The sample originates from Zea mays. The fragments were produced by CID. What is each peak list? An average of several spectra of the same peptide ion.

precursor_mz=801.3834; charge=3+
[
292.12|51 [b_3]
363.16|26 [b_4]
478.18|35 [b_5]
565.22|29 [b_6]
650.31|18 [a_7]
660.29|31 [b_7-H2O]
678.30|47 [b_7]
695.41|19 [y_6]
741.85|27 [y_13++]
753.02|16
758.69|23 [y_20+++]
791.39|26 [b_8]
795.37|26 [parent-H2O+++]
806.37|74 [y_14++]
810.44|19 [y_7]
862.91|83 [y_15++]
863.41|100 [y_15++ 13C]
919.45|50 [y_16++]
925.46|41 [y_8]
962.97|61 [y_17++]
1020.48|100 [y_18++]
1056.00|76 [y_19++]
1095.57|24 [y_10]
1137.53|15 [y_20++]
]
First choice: AGYADSLIEEEEGLN[+0.9840]DHNVVVK
Probability: 0.99
Elemental formula: C103H160N26O40; Theoretical neutral mass: 2401.1285 Da; Residues whose order the peaks leave open: A1-G2, G13-L14, H17-K22